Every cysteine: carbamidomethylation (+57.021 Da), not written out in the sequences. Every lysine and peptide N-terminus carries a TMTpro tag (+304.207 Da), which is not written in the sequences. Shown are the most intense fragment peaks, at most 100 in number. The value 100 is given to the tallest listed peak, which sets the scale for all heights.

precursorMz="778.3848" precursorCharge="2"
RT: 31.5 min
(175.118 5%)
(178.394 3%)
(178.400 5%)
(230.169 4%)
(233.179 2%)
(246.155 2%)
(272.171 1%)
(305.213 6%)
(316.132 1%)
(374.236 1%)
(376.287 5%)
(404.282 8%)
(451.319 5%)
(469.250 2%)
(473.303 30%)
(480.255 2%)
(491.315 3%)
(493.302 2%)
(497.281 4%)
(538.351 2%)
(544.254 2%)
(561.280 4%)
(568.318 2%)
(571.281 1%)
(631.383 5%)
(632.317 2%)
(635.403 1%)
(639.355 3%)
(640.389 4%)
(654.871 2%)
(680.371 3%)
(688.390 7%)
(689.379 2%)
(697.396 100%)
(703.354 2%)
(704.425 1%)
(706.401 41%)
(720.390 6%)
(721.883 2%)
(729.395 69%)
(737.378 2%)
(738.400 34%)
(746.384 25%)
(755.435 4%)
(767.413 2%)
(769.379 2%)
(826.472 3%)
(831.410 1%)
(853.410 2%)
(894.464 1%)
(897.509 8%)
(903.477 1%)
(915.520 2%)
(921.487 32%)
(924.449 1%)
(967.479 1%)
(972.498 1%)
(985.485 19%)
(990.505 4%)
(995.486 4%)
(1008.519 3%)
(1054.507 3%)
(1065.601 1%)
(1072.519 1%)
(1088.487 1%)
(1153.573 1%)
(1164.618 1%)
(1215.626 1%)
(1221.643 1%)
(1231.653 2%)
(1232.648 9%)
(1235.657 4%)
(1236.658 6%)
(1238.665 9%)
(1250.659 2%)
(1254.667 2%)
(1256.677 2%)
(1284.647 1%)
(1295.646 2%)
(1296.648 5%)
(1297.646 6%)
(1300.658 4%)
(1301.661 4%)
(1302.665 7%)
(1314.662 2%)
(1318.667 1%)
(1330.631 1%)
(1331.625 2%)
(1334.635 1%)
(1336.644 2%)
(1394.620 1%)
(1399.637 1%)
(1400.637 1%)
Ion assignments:
ion	m/z
y1	175.118
y2	246.155
y5	561.280
y6	632.317
y7	703.354
y8	831.410
y10	985.485
b1	404.282
b2	571.281
b5	853.410
b6	924.449
b7	995.486
y5-CH4SO	497.281
y5-NH3	544.254
y6-CH4SO	568.318
y7-CH4SO	639.355
y8-CH4SO	767.413
y10-CH4SO	921.487
y11-H3PO4	1054.507
y11-CH4SO	1088.487
b2-H3PO4	473.303
b5-H3PO4	755.435
b6-H3PO4	826.472
b7-H3PO4	897.509
b9-H3PO4	1065.601
a1	376.287
prec-H3PO4²⁺	729.395
prec-CH4SO²⁺	746.384
prec-H2O²⁺	769.379
internal PAM[+15.9949]	316.132
cleaved tag	305.213
ID: VS[+79.9663]PGQAAPAM[+15.9949]AR (high)
Modifications: phosphorylation on S2 and oxidation on M10; Molecular formula: C56[13C]7H108N17[15N]2O22PS; Theoretical neutral mass: 1554.7550 Da; Intensity explained: 43%; Bond coverage: 8 of 11; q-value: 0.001; From protein: Tonsoku-like protein (TONSL, Q96HA7); Residues: 718-729; Species: Homo sapiens

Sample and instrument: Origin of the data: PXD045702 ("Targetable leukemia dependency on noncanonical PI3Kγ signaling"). Organism of origin: Homo sapiens. Sample conditions: extract: phosphopeptide enrichment (Fe-NTA). The enzyme used for digestion was trypsin. The mass spectrometer used was Orbitrap Fusion Lumos, with HCD as the fragmentation method.